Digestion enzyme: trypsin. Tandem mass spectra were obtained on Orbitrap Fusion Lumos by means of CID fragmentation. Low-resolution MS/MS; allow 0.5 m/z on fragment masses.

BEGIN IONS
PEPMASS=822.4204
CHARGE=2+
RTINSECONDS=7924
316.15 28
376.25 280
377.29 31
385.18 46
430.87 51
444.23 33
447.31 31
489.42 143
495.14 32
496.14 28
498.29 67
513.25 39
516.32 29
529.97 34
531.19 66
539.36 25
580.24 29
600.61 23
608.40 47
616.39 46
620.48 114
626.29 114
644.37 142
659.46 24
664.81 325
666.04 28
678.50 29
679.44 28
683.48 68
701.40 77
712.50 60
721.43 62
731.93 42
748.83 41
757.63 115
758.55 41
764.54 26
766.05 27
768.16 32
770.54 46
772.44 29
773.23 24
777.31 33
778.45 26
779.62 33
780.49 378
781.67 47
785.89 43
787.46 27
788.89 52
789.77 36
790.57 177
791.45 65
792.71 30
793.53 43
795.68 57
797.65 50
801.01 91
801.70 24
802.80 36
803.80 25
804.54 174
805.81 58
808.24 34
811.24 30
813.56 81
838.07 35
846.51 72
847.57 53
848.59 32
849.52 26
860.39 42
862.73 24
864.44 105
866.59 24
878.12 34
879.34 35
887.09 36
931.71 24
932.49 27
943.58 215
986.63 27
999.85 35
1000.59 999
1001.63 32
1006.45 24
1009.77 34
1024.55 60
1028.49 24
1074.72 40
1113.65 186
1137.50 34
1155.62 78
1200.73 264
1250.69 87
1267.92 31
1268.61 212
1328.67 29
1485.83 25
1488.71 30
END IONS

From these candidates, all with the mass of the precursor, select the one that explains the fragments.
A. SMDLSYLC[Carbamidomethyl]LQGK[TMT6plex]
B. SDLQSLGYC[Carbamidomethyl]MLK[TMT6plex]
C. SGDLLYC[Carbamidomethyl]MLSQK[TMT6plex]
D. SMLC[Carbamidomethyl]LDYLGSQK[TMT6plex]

B, i.e. SDLQSLGYC[Carbamidomethyl]MLK[TMT6plex]. Compare the matched b and y ions: 4 for A, 22 for B, 5 for C and 3 for D.

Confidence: firm
Annotation:
y1 376.25
y2 489.42
y3 620.48
y4 780.49
y5 943.58
y6 1000.59
y7 1113.65
y8 1200.73
y9 1328.67
y9^2 664.81
b3 316.15
b4 444.23
b6 644.37
b7 701.40
b8 864.44
b9 1024.55
b10 1155.62
b11 1268.61
b5-18 513.25
b6-18 626.29
b7-18 683.48
b8-18 846.51
b9-18 1006.45
b10-18 1137.50
b11-18 1250.69
a6 616.39
parent-18^2 813.56
y1 13C 377.29
y4 13C 781.67
y6 13C 1001.63